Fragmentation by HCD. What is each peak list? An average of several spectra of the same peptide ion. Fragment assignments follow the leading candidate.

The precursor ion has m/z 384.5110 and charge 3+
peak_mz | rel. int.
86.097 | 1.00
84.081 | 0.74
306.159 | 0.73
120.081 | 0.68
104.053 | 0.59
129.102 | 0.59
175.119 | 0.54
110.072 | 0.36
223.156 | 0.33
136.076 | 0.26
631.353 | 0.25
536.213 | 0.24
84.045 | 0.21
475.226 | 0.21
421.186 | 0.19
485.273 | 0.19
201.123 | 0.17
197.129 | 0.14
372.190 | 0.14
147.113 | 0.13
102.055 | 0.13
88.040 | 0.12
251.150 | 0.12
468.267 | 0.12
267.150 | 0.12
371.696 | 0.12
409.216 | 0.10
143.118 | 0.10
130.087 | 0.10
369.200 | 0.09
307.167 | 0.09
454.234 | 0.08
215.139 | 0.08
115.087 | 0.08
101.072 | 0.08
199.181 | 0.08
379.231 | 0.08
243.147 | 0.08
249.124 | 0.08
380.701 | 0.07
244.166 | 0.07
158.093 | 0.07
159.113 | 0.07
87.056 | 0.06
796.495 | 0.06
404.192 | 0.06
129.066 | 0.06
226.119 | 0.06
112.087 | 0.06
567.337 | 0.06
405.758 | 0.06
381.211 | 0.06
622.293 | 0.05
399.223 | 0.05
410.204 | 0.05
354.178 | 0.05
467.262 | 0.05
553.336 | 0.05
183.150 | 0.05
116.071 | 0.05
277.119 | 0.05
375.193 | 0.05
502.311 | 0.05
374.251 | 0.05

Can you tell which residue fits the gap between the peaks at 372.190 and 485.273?
Observed 113.083, residue mass 113.084, matched to leucine or isoleucine (L/I).

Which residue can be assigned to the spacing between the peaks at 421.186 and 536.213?
A residue mass of 115.027, that of aspartate (D), matches the observed gap of 115.027.

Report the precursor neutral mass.
Evaluating 3 × (m/z − 1.00728) gives 1150.511 Da.

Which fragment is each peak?
ion	m/z
y1	175.119
y2	306.159
y3	421.186
y4	536.213
b2	243.147
b3	372.190
b4	485.273
y1-17	158.093
b2-17	226.119
b3-18	354.178
b4-18	467.262
a1	87.056
immonium E-18	84.045
immonium K-17	84.081
immonium L/I	86.097
immonium D	88.040
immonium E	102.055
immonium M	104.053
immonium R-17	112.087
y2 M+1	307.167

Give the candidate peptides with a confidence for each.
NKELMDN(+0.98)MR - very strong

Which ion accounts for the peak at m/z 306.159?
The ion y2 gives the peak at m/z 306.159; it corresponds to the last 2 residues (MR), charge 1+.

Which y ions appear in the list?
y1, y2, y3 and y4.

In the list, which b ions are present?
b2, b3 and b4.

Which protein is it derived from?
Trigger factor (tig, P0A850), residues 391 to 399.